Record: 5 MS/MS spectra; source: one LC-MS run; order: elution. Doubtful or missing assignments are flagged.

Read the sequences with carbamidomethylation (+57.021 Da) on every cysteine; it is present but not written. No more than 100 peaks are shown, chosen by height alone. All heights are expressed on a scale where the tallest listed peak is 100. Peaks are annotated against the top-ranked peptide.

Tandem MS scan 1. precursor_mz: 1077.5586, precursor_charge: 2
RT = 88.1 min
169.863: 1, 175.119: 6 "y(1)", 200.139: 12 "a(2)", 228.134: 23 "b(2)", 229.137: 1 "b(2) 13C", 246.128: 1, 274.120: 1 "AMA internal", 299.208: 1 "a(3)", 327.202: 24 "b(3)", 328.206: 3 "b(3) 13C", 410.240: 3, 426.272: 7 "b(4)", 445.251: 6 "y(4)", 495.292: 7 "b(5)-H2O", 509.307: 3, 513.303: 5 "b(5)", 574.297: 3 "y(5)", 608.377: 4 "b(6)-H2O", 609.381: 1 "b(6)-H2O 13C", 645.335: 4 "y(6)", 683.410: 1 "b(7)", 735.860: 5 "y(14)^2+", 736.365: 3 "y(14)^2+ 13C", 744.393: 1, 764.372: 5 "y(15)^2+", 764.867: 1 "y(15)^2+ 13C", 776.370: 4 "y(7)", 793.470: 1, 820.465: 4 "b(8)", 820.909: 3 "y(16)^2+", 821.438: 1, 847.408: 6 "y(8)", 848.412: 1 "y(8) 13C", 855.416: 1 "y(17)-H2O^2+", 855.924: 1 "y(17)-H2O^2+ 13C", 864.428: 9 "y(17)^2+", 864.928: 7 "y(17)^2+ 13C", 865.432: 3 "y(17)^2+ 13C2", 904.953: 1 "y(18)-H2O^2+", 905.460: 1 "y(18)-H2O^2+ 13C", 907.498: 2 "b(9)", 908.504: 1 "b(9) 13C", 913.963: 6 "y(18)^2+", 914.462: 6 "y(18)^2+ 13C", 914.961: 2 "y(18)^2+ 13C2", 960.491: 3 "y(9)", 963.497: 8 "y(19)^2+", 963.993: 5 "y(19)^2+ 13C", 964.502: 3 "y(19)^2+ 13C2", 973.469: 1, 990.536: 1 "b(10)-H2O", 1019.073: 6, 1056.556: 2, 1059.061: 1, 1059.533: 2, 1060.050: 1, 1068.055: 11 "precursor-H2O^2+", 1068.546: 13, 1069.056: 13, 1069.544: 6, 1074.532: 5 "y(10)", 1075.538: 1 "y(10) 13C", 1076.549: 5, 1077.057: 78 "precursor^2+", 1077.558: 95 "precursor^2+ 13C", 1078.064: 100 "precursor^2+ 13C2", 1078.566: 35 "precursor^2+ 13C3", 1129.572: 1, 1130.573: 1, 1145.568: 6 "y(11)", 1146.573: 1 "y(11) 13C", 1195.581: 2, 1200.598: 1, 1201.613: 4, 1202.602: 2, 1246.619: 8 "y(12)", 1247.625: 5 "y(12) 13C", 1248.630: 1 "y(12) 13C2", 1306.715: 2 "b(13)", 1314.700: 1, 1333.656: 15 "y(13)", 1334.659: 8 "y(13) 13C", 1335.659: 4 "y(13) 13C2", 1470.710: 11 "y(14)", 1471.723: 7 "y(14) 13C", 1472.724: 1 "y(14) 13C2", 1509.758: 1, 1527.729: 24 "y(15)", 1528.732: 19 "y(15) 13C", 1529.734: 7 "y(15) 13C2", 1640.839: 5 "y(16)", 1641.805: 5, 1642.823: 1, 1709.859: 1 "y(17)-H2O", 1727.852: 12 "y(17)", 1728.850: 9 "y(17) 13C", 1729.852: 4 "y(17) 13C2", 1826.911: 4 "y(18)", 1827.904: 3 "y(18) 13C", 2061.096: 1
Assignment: NIVVSIGHSTANLAMAEQAAR as its M+1 isotope 99%
Monoisotopic mass: 2152.1059 Da
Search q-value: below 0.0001
Residues whose order the peaks leave open: N1-I2, Q18-A20

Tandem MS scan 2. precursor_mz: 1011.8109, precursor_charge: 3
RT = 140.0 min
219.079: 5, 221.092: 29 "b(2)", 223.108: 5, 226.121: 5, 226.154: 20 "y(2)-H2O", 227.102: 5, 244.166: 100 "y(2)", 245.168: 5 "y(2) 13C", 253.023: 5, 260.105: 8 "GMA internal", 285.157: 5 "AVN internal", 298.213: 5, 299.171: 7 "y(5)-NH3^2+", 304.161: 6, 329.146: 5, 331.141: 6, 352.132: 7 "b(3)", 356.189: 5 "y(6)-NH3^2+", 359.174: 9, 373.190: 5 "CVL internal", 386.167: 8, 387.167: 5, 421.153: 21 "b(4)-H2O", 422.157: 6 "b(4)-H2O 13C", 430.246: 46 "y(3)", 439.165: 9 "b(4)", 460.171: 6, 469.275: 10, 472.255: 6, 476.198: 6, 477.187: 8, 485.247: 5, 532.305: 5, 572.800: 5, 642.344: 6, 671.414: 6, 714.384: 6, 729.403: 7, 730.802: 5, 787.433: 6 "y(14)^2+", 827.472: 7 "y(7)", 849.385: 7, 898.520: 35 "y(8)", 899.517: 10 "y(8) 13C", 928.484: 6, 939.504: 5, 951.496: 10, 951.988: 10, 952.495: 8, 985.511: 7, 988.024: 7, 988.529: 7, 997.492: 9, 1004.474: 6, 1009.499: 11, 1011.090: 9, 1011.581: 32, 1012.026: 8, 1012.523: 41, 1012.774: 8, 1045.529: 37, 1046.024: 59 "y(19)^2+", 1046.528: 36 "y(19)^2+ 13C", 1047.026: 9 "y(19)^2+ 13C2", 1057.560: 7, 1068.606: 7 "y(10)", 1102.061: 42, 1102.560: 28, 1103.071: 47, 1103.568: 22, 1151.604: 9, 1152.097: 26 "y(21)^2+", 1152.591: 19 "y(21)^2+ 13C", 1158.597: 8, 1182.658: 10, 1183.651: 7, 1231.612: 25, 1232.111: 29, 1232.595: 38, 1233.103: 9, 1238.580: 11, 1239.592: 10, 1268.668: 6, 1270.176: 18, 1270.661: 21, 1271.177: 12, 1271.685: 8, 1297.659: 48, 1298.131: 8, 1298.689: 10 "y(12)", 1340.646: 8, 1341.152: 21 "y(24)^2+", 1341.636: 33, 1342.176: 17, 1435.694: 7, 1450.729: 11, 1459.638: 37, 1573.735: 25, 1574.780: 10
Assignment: YGMSMCVLGMAEEFKDDGIAVNALWPK as its M+1 isotope 90%
Monoisotopic mass: 3031.3952 Da
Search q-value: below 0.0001
Residues whose order the peaks leave open: Y1-G2, M5-C6, V7-L8, G9-E13, F14-K15, G18-I19, V21-L24, P26-K27

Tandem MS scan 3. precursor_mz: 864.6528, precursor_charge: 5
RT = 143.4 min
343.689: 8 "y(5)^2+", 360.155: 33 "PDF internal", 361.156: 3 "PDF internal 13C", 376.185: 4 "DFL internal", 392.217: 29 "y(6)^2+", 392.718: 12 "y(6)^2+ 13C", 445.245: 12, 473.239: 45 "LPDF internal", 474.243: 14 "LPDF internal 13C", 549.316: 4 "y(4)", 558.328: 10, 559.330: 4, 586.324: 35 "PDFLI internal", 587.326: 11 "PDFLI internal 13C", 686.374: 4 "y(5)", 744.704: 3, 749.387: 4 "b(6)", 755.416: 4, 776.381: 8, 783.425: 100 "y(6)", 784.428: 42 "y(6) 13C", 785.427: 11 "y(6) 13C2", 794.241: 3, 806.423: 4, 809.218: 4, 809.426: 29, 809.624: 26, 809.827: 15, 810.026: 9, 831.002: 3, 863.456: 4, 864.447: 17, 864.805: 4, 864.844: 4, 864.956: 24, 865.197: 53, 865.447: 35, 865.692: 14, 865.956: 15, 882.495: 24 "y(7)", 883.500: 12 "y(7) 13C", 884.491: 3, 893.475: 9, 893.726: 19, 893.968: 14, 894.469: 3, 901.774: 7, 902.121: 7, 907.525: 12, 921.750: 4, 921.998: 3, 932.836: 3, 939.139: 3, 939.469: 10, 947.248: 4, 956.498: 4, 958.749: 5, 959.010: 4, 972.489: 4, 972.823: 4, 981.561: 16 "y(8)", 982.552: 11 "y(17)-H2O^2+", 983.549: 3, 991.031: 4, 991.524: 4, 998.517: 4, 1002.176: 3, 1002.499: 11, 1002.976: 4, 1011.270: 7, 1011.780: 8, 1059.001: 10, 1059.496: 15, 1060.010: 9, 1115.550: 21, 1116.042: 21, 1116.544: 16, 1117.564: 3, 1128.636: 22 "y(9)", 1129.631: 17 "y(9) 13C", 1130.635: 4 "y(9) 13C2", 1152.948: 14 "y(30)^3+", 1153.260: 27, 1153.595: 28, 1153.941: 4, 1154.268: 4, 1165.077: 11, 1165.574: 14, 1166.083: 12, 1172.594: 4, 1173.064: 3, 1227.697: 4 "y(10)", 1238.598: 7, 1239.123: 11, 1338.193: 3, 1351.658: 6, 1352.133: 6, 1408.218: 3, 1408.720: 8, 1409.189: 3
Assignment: YLPDFLIPENIHANPDVVECVKDADILVFVVPHQFVR as its M+1 isotope 75%; or YLPDFLIPEN(deam)IHANPDVVECVKDADILVFVVPHQFVR 5%; or YLPDFLIPENIHAN(deam)PDVVECVKDADILVFVVPHQFVR 5%

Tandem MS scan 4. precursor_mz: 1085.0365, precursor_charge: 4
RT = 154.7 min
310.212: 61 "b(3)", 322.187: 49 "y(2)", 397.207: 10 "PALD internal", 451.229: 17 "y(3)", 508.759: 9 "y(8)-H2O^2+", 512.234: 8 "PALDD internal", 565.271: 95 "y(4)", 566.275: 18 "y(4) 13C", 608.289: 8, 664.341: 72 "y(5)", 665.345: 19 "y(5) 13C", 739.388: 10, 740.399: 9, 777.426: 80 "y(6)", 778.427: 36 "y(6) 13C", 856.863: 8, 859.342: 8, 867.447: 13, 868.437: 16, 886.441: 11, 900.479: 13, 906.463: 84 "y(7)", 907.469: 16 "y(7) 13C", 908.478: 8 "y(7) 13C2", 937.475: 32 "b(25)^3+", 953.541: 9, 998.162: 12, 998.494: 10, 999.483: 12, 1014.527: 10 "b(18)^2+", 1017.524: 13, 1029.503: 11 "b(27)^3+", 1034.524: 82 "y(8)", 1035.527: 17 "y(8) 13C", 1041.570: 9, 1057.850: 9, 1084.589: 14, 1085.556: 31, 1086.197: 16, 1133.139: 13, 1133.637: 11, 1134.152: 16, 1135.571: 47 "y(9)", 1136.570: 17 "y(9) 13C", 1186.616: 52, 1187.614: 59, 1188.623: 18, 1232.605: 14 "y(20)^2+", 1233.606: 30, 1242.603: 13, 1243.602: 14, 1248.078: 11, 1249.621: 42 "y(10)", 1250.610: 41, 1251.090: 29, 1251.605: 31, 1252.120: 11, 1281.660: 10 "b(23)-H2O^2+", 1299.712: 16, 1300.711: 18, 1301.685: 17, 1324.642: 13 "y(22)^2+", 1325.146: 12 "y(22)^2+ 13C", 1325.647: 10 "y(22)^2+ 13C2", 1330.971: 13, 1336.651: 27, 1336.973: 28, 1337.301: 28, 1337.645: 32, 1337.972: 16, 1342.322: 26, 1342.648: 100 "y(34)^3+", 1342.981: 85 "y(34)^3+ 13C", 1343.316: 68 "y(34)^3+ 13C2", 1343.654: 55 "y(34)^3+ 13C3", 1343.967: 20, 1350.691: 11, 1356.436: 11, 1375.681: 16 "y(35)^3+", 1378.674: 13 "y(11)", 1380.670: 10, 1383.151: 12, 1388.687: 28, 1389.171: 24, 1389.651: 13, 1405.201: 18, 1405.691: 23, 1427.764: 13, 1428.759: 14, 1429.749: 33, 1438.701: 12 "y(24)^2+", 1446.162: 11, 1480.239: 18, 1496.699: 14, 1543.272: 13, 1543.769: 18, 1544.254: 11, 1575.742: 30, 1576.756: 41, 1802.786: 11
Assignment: LPVPALDDTMDKYLN(deam)AIRPLINDDDFENTQELVNEFR as its M+2 isotope 50%; or LPVPALDDTMDKYLNAIRPLINDDDFENTQELVNEFR as its M+3 isotope 35%

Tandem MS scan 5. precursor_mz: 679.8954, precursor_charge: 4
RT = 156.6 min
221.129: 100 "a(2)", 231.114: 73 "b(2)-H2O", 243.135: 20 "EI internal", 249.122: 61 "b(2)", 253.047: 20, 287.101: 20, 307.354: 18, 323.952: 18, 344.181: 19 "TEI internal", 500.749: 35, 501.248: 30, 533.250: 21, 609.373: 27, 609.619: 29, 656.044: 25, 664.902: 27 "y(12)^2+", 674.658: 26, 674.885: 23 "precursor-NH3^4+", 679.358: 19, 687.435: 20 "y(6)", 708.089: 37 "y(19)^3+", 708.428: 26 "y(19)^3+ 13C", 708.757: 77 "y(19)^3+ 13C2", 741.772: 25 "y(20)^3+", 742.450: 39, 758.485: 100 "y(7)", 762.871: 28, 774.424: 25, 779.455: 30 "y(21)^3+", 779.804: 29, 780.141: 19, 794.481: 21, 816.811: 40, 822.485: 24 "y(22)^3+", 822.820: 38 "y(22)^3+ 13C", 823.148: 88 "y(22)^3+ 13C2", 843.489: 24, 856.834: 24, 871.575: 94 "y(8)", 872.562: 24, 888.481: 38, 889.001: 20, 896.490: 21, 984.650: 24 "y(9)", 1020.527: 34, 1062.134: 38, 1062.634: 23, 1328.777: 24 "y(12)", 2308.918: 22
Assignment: FTEITPKIVQEVSEQLIALLRGTK as its M+3 isotope 90%
Monoisotopic mass: 2712.5426 Da
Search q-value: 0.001
Residues whose order the peaks leave open: F1-T2, P6-V12, S13-Q15, L19-K24

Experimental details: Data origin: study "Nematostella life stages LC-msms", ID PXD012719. The sample is from Nematostella vectensis. The sample was digested using trypsin. Spectra from Q Exactive, fragmentation method HCD.